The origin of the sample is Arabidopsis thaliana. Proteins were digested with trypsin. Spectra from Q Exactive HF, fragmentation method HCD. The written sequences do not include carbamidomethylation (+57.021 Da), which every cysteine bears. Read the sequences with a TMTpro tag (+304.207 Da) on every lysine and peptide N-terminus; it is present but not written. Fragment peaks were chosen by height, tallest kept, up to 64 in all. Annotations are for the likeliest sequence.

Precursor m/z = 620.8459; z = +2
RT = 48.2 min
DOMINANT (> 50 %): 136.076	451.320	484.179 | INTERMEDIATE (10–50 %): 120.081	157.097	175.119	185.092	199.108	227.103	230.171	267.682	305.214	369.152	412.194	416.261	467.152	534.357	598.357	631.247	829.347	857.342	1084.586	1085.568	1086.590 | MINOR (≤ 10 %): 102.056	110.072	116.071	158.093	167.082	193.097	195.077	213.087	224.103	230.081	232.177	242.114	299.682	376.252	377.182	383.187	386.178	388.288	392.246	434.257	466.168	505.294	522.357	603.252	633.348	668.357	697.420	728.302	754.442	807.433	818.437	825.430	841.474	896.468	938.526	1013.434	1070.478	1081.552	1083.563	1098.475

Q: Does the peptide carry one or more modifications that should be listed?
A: No reportable modification.

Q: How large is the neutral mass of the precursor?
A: (m/z − 1.00728) × 2 = 1239.677 Da.

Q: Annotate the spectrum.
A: Imm-E 102.056, Imm-Y 136.076, y1-NH3 158.093, y1 175.119, whole tag 305.214, y4 416.261, b1 434.257, y7 807.433, b4 825.430, b5 896.468

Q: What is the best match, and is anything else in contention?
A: EYIDAAVR
Chance of being right: 90%